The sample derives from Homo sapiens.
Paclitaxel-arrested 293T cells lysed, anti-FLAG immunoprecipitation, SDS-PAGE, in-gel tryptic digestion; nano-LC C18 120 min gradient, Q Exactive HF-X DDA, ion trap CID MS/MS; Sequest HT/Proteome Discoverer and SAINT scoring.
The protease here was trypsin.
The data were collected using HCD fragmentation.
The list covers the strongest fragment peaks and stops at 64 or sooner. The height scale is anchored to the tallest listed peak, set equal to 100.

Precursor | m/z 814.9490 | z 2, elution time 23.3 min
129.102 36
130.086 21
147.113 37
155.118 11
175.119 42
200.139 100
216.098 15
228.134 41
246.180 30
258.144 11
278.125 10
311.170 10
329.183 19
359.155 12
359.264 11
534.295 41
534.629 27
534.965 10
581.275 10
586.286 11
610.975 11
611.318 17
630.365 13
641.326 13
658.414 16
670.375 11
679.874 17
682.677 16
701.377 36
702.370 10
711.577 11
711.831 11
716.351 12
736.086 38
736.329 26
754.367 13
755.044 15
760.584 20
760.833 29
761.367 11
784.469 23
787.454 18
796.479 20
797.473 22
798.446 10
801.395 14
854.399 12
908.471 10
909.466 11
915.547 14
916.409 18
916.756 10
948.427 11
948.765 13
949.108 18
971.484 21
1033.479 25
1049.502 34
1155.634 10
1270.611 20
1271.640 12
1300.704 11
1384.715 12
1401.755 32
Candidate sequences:
1) (cam)-GITEQQKEGLEIVK 70%
Measured neutral mass: 1627.883 Da
Peak labels:
147.11 y1
246.18 y2
359.26 y3
658.41 y6
787.45 y7
915.55 y8
1300.70 y11
1401.76 y12
701.38 y12^2+
228.13 b2
329.18 b3
586.29 b5
971.48 b8
1270.61 b11
129.10 y1-H2O
130.09 y1-NH3
1384.72 y12-NH3
311.17 b3-H2O
200.14 a2
359.16 internal-TEQ